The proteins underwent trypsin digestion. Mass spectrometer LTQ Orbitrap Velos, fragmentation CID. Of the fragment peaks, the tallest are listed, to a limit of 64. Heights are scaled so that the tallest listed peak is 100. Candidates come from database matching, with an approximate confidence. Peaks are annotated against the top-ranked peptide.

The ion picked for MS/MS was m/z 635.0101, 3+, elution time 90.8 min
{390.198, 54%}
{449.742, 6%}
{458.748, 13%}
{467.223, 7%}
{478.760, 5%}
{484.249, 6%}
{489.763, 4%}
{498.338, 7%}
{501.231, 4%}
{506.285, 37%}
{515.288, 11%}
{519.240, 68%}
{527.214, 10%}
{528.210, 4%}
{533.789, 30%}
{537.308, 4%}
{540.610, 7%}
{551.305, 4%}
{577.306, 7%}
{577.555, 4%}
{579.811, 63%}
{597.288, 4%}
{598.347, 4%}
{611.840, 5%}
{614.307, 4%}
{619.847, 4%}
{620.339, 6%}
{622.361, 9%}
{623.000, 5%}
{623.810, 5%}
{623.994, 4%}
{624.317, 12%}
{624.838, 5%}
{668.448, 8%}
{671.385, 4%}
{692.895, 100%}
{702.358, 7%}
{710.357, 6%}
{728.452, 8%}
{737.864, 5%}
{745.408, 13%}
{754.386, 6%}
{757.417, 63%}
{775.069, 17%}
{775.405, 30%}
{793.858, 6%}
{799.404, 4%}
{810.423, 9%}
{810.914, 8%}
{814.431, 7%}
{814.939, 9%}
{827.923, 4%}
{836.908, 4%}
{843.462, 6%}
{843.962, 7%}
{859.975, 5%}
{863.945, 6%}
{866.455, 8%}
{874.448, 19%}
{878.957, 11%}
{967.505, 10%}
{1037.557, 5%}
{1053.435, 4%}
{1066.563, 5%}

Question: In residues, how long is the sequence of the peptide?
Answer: It contains 17 residues.

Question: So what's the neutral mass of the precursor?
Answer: Result 1902.008 Da; calc: (m/z − 1.00728) × 3.

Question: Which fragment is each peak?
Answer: y3 (390.198) | y4 (519.240) | y6 (745.408) | y7 (874.448) | b7 (702.358) | b9++ (458.748) | b10++ (515.288) | b11++ (579.811) | b13++ (692.895) | b14++ (757.417) | b15++ (814.431) | b16++ (878.957) | y4-H2O (501.231) | b9-H2O++ (449.742) | b10-H2O++ (506.285) | b15++ 13C (814.939)

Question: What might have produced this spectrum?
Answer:
1. HGLPPAQ(deam)LTLEILENEK (90%)

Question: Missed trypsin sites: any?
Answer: No, none.

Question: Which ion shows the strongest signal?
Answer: Peak m/z 692.895 -> b13++: the first 13 residues (HGLPPAQLTLEIL), charge 2+.

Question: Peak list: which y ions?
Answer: y3, y4, y6 and y7.